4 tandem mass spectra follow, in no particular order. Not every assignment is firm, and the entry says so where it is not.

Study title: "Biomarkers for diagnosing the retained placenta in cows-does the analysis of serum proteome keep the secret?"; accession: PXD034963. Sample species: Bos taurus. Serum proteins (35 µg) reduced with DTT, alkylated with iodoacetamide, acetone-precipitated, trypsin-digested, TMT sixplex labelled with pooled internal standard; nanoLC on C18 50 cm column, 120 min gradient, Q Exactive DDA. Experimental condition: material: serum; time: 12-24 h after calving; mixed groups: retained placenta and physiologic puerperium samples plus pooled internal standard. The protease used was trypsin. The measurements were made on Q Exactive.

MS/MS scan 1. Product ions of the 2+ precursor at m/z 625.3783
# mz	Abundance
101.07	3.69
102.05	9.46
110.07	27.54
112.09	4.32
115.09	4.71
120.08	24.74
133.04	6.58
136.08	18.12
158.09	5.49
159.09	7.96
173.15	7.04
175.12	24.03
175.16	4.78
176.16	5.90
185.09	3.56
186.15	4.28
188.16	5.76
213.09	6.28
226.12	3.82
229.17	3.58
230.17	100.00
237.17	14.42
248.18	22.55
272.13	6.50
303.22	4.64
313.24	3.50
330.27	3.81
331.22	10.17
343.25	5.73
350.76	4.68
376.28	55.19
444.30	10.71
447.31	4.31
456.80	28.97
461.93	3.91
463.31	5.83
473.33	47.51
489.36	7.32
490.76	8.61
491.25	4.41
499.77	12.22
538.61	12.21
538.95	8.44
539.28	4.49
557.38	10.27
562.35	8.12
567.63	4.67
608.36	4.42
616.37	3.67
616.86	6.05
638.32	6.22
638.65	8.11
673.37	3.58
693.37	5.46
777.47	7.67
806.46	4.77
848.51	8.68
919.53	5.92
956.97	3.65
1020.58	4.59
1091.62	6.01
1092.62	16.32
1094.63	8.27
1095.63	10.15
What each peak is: 112.09 [immonium R-NH3] | 136.08 [immonium Y] | 158.09 [y1-NH3] | 175.12 [y1] | 230.17 [whole tag] | 272.13 [y2-NH3] | 303.22 [a1] | 331.22 [b1] | 444.30 [b2] | 557.38 [b3] | 616.37 [prec-H2O^2] | 616.86 [prec-NH3^2] | 693.37 [y6] | 777.47 [b5] | 806.46 [y7] | 848.51 [b6] | 919.53 [y8]
Hits:
1) [TMT6plex]-TLIYGALNR [0.75]

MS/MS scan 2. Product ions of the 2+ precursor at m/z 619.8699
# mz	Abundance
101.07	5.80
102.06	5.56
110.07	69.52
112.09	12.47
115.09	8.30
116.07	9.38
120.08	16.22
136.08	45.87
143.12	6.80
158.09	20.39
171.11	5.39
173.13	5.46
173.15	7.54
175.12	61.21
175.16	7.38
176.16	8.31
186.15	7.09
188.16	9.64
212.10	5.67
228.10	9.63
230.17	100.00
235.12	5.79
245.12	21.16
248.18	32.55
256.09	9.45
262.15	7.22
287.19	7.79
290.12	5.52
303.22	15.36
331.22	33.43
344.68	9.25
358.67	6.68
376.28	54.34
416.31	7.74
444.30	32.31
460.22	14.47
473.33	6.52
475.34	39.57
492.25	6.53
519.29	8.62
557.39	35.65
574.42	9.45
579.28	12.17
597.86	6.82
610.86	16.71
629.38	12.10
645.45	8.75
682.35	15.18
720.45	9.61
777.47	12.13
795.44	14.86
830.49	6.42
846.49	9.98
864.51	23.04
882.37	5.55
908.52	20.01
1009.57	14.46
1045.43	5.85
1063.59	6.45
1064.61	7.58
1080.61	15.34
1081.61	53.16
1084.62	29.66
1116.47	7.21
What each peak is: 112.09 [immonium R-NH3] | 136.08 [immonium Y] | 158.09 [y1-NH3] | 175.12 [y1] | 230.17 [whole tag] | 245.12 [y2-NH3] | 262.15 [y2] | 303.22 [a1] | 331.22 [b1] | 416.31 [a2] | 444.30 [b2] | 519.29 [y5] | 557.39 [b3] | 610.86 [prec-H2O^2] | 682.35 [y6] | 720.45 [b4] | 777.47 [b5] | 795.44 [y7] | 846.49 [b6-H2O] | 864.51 [b6] | 908.52 [y8] | 1064.61 [b8]
Hits:
1) [TMT6plex]-TLIYGSLSR [0.75]

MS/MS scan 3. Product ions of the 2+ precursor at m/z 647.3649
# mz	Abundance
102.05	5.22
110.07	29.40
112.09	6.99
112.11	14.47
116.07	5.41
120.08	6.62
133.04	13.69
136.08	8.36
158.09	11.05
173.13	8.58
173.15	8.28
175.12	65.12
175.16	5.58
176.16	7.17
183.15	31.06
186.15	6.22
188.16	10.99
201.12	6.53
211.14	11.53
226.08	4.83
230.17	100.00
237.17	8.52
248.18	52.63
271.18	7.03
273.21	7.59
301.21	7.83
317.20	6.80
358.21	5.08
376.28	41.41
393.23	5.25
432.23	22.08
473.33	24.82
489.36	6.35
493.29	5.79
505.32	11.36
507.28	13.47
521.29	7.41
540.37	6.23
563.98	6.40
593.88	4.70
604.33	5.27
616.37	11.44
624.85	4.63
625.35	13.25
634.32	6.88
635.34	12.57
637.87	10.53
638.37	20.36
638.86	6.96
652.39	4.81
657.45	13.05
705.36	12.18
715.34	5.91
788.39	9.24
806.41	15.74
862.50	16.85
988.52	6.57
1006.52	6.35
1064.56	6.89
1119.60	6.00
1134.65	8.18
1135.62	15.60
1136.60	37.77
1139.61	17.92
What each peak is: 112.09 [immonium R-NH3] | 158.09 [y1-NH3] | 175.12 [y1] | 230.17 [whole tag] | 271.18 [y2-NH3] | 317.20 [b1] | 358.21 [y3-NH3] | 432.23 [b2] | 634.32 [b4] | 638.86 [prec-NH3^2] | 705.36 [b5] | 788.39 [b6-H2O] | 806.41 [b6] | 862.50 [y8] | 988.52 [b8-H2O] | 1006.52 [b8] | 1119.60 [b9]
Hits:
1) [TMT6plex]-SDTTATLSIR [0.75]

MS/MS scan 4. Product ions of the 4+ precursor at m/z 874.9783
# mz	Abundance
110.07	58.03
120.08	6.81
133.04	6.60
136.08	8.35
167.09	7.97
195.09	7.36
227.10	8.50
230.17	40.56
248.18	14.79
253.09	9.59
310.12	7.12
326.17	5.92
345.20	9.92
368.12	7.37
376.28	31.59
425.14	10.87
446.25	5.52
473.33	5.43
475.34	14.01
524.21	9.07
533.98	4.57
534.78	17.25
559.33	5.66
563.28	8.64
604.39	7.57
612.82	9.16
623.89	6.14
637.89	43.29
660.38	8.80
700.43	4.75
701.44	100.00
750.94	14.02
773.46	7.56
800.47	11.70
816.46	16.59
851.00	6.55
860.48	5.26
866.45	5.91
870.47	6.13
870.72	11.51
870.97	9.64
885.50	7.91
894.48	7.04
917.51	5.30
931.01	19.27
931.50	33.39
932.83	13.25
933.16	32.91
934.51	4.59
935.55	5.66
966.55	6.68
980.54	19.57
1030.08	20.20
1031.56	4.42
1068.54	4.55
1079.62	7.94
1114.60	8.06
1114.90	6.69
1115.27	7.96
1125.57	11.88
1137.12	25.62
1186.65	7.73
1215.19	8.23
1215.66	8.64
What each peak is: 110.07 [immonium H] | 133.04 [immonium C(cam)] | 167.09 [internal-GH-CO] | 195.09 [internal-GH] | 227.10 [internal-PE] | 230.17 [whole tag] | 253.09 [internal-HD] | 310.12 [internal-GHD] | 326.17 [internal-PEV] | 345.20 [b1] | 368.12 [internal-HDD] | 376.28 [y1] | 425.14 [internal-GHDD] | 446.25 [b2] | 475.34 [y2] | 534.78 [y7^2] | 559.33 [b3] | 563.28 [y8^2] | 604.39 [y3] | 612.82 [y9^2] | 637.89 [b8^2] | 660.38 [b4] | 701.44 [y4] | 750.94 [b10^2] | 773.46 [b5] | 800.47 [b11^2] | 816.46 [y5] | 851.00 [b12^2] | 860.48 [b6] | 870.47 [prec-H2O^4] | 870.72 [prec-NH3^4] | 870.97 [prec-NH3^4+i] | 894.48 [b21^3] | 917.51 [b7] | 931.01 [b13^2] | 931.50 [y6] | 932.83 [b22^3] | 933.16 [b22^3+i] | 980.54 [b14^2] | 1030.08 [b15^2] | 1068.54 [y7] | 1079.62 [b16^2] | 1125.57 [y8] | 1137.12 [b17^2] | 1186.65 [b18^2]
Hits:
1) [TMT6plex]-DTLTISGK[TMT6plex]PEVTC[Carbamidomethyl]VVVDVGHDDPEVK[TMT6plex] [0.75]